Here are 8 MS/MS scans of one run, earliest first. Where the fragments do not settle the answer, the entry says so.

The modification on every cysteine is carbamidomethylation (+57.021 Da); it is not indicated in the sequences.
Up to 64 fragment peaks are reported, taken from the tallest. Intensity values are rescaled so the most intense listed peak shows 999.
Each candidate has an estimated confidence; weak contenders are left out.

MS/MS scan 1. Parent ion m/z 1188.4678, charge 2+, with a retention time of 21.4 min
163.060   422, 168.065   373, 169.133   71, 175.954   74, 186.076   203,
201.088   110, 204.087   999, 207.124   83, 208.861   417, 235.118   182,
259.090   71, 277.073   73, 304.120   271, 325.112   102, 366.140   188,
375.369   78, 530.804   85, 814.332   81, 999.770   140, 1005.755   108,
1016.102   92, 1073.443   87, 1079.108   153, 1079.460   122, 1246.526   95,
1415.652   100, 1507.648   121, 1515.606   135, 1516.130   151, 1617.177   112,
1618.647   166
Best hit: [+42.0106]-TDCEQKFGECELDAGTDACK, probability 40%
Neutral mass: 2374.921 Da
Peak annotations:
163.060   422 [none], 168.065   373 [none], 169.133   71 [none], 175.954   74 [none], 186.076   203 [none],
201.088   110 [none], 204.087   999 [none], 207.124   83 [none], 208.861   417 [none], 235.118   182 [none],
259.090   71 [b2], 277.073   73 [none], 304.120   271 [none], 325.112   102 [none], 366.140   188 [none],
375.369   78 [none], 530.804   85 [none], 814.332   81 [none], 999.770   140 [none], 1005.755   108 [none],
1016.102   92 [none], 1073.443   87 [none], 1079.108   153 [none], 1079.460   122 [y10], 1246.526   95 [none],
1415.652   100 [none], 1507.648   121 [none], 1515.606   135 [none], 1516.130   151 [none], 1617.177   112 [none],
1618.647   166 [none]

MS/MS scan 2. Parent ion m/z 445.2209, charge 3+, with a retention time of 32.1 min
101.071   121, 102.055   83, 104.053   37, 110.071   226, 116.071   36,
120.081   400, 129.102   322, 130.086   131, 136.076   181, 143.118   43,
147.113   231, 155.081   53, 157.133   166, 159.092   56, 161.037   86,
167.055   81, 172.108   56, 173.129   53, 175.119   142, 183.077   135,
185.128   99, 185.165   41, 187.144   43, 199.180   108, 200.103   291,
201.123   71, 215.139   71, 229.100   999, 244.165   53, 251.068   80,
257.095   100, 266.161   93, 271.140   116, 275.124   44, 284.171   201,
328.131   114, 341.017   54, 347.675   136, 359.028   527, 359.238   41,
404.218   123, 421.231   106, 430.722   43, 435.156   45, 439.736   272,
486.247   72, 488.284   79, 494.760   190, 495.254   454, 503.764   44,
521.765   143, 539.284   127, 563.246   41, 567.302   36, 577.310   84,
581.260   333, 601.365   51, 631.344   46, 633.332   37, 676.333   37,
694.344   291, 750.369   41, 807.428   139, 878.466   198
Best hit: LCAEDVDEVKR, probability 25%
Neutral mass: 1332.641 Da
Peak annotations:
101.071   121 [none], 102.055   83 [imm(E)], 104.053   37 [none], 110.071   226 [none], 116.071   36 [none],
120.081   400 [none], 129.102   322 [none], 130.086   131 [none], 136.076   181 [none], 143.118   43 [none],
147.113   231 [none], 155.081   53 [none], 157.133   166 [none], 159.092   56 [none], 161.037   86 [none],
167.055   81 [none], 172.108   56 [none], 173.129   53 [none], 175.119   142 [y1], 183.077   135 [none],
185.128   99 [none], 185.165   41 [none], 187.144   43 [none], 199.180   108 [none], 200.103   291 [none],
201.123   71 [none], 215.139   71 [none], 229.100   999 [none], 244.165   53 [none], 251.068   80 [none],
257.095   100 [none], 266.161   93 [y4++], 271.140   116 [none], 275.124   44 [none], 284.171   201 [none],
328.131   114 [none], 341.017   54 [none], 347.675   136 [none], 359.028   527 [none], 359.238   41 [none],
404.218   123 [none], 421.231   106 [none], 430.722   43 [y7++], 435.156   45 [none], 439.736   272 [none],
486.247   72 [y8-H2O++], 488.284   79 [none], 494.760   190 [none], 495.254   454 [y8++], 503.764   44 [none],
521.765   143 [y9-H2O++], 539.284   127 [none], 563.246   41 [none], 567.302   36 [none], 577.310   84 [none],
581.260   333 [none], 601.365   51 [none], 631.344   46 [none], 633.332   37 [none], 676.333   37 [none],
694.344   291 [none], 750.369   41 [none], 807.428   139 [none], 878.466   198 [none]

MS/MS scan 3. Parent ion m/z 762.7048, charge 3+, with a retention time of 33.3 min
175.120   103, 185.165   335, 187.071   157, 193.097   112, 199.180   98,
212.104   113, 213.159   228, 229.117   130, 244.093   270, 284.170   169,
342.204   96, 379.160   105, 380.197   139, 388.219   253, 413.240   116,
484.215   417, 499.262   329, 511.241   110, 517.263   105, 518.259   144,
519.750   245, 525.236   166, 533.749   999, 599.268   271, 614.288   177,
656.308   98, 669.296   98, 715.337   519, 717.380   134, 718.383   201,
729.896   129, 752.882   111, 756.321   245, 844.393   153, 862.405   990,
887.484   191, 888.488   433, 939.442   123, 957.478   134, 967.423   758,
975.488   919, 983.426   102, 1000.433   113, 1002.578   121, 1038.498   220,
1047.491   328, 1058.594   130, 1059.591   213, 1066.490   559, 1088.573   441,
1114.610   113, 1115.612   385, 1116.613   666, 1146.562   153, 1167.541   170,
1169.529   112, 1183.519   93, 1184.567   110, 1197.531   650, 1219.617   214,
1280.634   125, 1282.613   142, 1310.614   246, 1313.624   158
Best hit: not identified
Neutral mass: 2285.093 Da

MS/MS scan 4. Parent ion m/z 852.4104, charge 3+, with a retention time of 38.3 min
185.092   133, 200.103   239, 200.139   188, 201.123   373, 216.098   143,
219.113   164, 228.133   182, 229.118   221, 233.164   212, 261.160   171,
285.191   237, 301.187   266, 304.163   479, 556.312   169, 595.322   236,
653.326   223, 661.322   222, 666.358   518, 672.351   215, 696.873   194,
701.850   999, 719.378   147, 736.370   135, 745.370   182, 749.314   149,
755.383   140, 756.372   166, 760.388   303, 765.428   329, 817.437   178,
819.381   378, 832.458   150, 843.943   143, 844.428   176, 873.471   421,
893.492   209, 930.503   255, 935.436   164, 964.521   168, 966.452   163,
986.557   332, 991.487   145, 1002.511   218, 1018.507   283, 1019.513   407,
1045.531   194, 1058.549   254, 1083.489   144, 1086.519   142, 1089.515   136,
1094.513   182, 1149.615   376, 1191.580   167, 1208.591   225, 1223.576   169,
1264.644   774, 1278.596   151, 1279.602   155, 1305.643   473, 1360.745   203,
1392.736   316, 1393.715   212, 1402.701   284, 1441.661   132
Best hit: VFPNSNPFVTDEDEAQVASVAYR, probability 90%
Modified residues: none
Calculated monoisotopic mass: 2554.1976 Da
Neutral mass: 2554.209 Da
Order not shown by the fragments: F2-P7, F8-V9, T10-E12, D13-E14, S19-R23
Peak annotations:
185.092   133 [none], 200.103   239 [none], 200.139   188 [none], 201.123   373 [none], 216.098   143 [none],
219.113   164 [none], 228.133   182 [none], 229.118   221 [none], 233.164   212 [none], 261.160   171 [none],
285.191   237 [none], 301.187   266 [none], 304.163   479 [none], 556.312   169 [none], 595.322   236 [y5],
653.326   223 [none], 661.322   222 [none], 666.358   518 [y6], 672.351   215 [none], 696.873   194 [none],
701.850   999 [none], 719.378   147 [none], 736.370   135 [none], 745.370   182 [none], 749.314   149 [none],
755.383   140 [none], 756.372   166 [b7], 760.388   303 [none], 765.428   329 [y7], 817.437   178 [none],
819.381   378 [y22+++], 832.458   150 [none], 843.943   143 [none], 844.428   176 [none], 873.471   421 [none],
893.492   209 [y8], 930.503   255 [none], 935.436   164 [none], 964.521   168 [y9], 966.452   163 [none],
986.557   332 [none], 991.487   145 [none], 1002.511   218 [b9], 1018.507   283 [none], 1019.513   407 [none],
1045.531   194 [none], 1058.549   254 [none], 1083.489   144 [none], 1086.519   142 [b10-NH3], 1089.515   136 [none],
1094.513   182 [none], 1149.615   376 [none], 1191.580   167 [y11-NH3], 1208.591   225 [y11], 1223.576   169 [none],
1264.644   774 [none], 1278.596   151 [none], 1279.602   155 [none], 1305.643   473 [none], 1360.745   203 [none],
1392.736   316 [none], 1393.715   212 [none], 1402.701   284 [none], 1441.661   132 [none]

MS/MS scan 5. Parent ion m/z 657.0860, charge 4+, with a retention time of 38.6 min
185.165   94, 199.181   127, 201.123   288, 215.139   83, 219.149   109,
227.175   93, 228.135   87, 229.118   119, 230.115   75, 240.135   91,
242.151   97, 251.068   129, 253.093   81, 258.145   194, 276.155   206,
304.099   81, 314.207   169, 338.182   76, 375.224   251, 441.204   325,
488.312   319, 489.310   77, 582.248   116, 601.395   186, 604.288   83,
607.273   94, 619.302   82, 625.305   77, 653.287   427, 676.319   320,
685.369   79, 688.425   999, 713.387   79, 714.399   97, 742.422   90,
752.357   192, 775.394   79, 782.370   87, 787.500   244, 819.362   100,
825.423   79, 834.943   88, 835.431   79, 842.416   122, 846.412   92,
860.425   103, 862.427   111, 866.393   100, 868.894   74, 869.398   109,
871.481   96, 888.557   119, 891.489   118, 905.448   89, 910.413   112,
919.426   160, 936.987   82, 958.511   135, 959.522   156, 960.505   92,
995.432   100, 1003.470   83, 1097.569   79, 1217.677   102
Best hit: none found
Neutral mass: 2624.315 Da

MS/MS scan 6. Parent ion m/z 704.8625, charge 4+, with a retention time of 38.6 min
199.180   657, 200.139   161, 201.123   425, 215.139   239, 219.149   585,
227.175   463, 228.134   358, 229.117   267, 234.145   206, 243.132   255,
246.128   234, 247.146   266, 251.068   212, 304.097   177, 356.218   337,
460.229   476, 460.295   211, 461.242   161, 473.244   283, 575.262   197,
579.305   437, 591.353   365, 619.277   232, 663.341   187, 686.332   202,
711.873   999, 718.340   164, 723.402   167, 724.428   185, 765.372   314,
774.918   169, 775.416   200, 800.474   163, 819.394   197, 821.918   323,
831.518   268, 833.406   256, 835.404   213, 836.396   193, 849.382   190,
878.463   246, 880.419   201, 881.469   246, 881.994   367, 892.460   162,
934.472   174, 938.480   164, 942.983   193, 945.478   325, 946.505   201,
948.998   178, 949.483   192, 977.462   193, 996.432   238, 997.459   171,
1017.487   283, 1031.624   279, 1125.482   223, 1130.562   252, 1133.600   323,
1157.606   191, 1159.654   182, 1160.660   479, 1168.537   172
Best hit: YVENEEYAGIIIPPAPPKPDFDVSR, probability 60%
Neutral mass: 2815.421 Da
Peak annotations:
199.180   657 [none], 200.139   161 [none], 201.123   425 [none], 215.139   239 [none], 219.149   585 [none],
227.175   463 [none], 228.134   358 [none], 229.117   267 [none], 234.145   206 [none], 243.132   255 [none],
246.128   234 [none], 247.146   266 [none], 251.068   212 [none], 304.097   177 [none], 356.218   337 [none],
460.229   476 [none], 460.295   211 [none], 461.242   161 [none], 473.244   283 [y8-H2O++], 575.262   197 [none],
579.305   437 [y10++], 591.353   365 [none], 619.277   232 [none], 663.341   187 [y12++], 686.332   202 [none],
711.873   999 [y13++], 718.340   164 [none], 723.402   167 [none], 724.428   185 [none], 765.372   314 [none],
774.918   169 [none], 775.416   200 [none], 800.474   163 [none], 819.394   197 [none], 821.918   323 [none],
831.518   268 [none], 833.406   256 [none], 835.404   213 [y7], 836.396   193 [none], 849.382   190 [none],
878.463   246 [none], 880.419   201 [none], 881.469   246 [none], 881.994   367 [none], 892.460   162 [none],
934.472   174 [none], 938.480   164 [none], 942.983   193 [none], 945.478   325 [y8-H2O], 946.505   201 [none],
948.998   178 [none], 949.483   192 [none], 977.462   193 [none], 996.432   238 [none], 997.459   171 [none],
1017.487   283 [none], 1031.624   279 [none], 1125.482   223 [none], 1130.562   252 [none], 1133.600   323 [none],
1157.606   191 [y10], 1159.654   182 [none], 1160.660   479 [none], 1168.537   172 [b10]

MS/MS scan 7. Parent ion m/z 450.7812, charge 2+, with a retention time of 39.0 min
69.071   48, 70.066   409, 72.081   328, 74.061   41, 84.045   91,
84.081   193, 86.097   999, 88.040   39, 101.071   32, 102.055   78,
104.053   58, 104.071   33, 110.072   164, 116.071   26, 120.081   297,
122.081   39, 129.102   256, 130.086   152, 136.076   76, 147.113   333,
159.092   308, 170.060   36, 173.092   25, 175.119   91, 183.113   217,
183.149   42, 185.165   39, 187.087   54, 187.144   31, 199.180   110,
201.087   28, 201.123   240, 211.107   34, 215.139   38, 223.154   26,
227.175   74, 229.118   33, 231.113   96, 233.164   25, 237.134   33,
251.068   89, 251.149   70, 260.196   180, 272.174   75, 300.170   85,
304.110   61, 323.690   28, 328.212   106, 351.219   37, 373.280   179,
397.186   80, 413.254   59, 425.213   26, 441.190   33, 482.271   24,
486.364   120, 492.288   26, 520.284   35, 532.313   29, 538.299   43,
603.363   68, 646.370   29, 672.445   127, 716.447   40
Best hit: EVWILIK, probability 85%
Modified residues: none
Calculated monoisotopic mass: 899.5480 Da
Neutral mass: 899.548 Da
Order not shown by the fragments: E1-V2
Peak annotations:
69.071   48 [none], 70.066   409 [none], 72.081   328 [imm(V)], 74.061   41 [none], 84.045   91 [imm(E-H2O)],
84.081   193 [imm(K-NH3)], 86.097   999 [imm(L/I)], 88.040   39 [none], 101.071   32 [none], 102.055   78 [a1],
104.053   58 [none], 104.071   33 [none], 110.072   164 [none], 116.071   26 [none], 120.081   297 [none],
122.081   39 [none], 129.102   256 [y1-H2O], 130.086   152 [y1-NH3], 136.076   76 [none], 147.113   333 [y1],
159.092   308 [imm(W)], 170.060   36 [none], 173.092   25 [none], 175.119   91 [none], 183.113   217 [none],
183.149   42 [none], 185.165   39 [none], 187.087   54 [none], 187.144   31 [none], 199.180   110 [internal IL-CO],
201.087   28 [none], 201.123   240 [a2], 211.107   34 [b2-H2O], 215.139   38 [none], 223.154   26 [none],
227.175   74 [internal IL], 229.118   33 [b2], 231.113   96 [none], 233.164   25 [none], 237.134   33 [none],
251.068   89 [none], 251.149   70 [none], 260.196   180 [y2], 272.174   75 [internal WI-CO], 300.170   85 [internal WI],
304.110   61 [none], 323.690   28 [none], 328.212   106 [y5-NH3++], 351.219   37 [none], 373.280   179 [y3],
397.186   80 [b3-H2O], 413.254   59 [internal WIL], 425.213   26 [none], 441.190   33 [none], 482.271   24 [none],
486.364   120 [y4], 492.288   26 [none], 520.284   35 [none], 532.313   29 [none], 538.299   43 [none],
603.363   68 [none], 646.370   29 [none], 672.445   127 [y5], 716.447   40 [none]

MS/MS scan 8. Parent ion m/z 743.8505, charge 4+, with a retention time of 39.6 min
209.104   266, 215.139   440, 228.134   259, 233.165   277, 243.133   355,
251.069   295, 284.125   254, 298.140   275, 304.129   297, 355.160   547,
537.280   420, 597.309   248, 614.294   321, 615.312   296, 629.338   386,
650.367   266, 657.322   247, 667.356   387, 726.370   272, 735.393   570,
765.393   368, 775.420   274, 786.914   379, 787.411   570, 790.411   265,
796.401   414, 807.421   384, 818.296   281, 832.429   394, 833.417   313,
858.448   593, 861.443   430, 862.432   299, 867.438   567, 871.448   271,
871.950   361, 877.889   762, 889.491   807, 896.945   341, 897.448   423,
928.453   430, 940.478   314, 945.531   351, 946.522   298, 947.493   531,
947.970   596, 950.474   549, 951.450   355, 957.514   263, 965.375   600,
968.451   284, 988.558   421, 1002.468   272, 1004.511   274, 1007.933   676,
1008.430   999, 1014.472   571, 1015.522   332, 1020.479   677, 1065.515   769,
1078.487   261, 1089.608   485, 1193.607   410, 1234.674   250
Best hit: AGDDDKDTFLTEDELIKHYDIFAGSR with an M+1 precursor, probability 90%
Modified residues: none
Calculated monoisotopic mass: 2970.3883 Da
Neutral mass: 2971.373 Da (M+1 peak)
Order not shown by the fragments: A1-D5, K6-F9, D13-I16, F22-R26
Peak annotations:
209.104   266 [none], 215.139   440 [none], 228.134   259 [none], 233.165   277 [none], 243.133   355 [none],
251.069   295 [none], 284.125   254 [none], 298.140   275 [none], 304.129   297 [none], 355.160   547 [none],
537.280   420 [y5], 597.309   248 [y10++], 614.294   321 [none], 615.312   296 [none], 629.338   386 [none],
650.367   266 [y6], 657.322   247 [none], 667.356   387 [none], 726.370   272 [none], 735.393   570 [none],
765.393   368 [y7], 775.420   274 [none], 786.914   379 [none], 787.411   570 [none], 790.411   265 [none],
796.401   414 [none], 807.421   384 [none], 818.296   281 [none], 832.429   394 [y14++], 833.417   313 [y21+++],
858.448   593 [none], 861.443   430 [none], 862.432   299 [none], 867.438   567 [none], 871.448   271 [none],
871.950   361 [none], 877.889   762 [none], 889.491   807 [none], 896.945   341 [y15++], 897.448   423 [y15++ 13C],
928.453   430 [y8], 940.478   314 [none], 945.531   351 [none], 946.522   298 [none], 947.493   531 [none],
947.970   596 [none], 950.474   549 [none], 951.450   355 [none], 957.514   263 [none], 965.375   600 [b9],
968.451   284 [none], 988.558   421 [none], 1002.468   272 [none], 1004.511   274 [none], 1007.933   676 [none],
1008.430   999 [none], 1014.472   571 [none], 1015.522   332 [none], 1020.479   677 [none], 1065.515   769 [y9],
1078.487   261 [b10], 1089.608   485 [none], 1193.607   410 [y10], 1234.674   250 [none]

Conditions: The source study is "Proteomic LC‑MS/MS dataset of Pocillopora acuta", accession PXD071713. Derived from Pocillopora acuta. Recorded for this sample: material: whole larvae (pool of 10); time: stage 4 settler. Digest: trypsin. These are HCD spectra acquired on Q Exactive HF.